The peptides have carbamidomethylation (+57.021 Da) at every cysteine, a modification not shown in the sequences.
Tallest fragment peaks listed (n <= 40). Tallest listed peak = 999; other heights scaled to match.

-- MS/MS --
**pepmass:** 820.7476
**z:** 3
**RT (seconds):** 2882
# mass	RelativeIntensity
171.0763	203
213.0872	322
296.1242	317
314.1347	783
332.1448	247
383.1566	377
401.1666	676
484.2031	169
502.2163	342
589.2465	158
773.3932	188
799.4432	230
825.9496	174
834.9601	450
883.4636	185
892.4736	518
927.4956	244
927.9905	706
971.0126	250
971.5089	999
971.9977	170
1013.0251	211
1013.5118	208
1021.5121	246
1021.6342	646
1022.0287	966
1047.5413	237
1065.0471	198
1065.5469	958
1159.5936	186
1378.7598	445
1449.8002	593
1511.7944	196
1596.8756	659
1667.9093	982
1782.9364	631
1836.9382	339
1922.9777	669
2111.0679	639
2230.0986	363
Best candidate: [Acetyl]-TSTSTSADAFAGQGDNILRPRPR (prob. 0.99)
Chemical formula: C102H166N34O37; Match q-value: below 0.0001; Neutral mass: 2459.221 Da; Residues the ladder does not order: T1-S2, G12-D15, N16-R23
Peak identities: b2-18 (213.09); b3-18 (314.13); b3 (332.14); b4-18 (401.17); b5-18 (502.22); b6-18 (589.25); y15-17^2 (825.95); y16-17^2 (883.46); y17^2 (927.50); y18^2 (971.01); y19-17^2 (1013.03); y19^2 (1021.51); y8 (1021.63); y20^2 (1065.05); y12 (1378.76); y13 (1449.80); y14 (1596.88); y15 (1667.91); y16 (1782.94); y17-17 (1836.94); y18-18 (1922.98); y20-18 (2111.07); y21 (2230.10)

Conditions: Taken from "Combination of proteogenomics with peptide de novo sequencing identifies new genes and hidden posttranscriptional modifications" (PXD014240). Organism of origin: Sordaria macrospora. The sample: strain: R19027 (wild type); genotype: wild type; genome: PRJNA391581; material: mycelium; time: 7 days; medium: BMM liquid medium; method: trypsin digestion, pH 8. Protein cleavage by trypsin.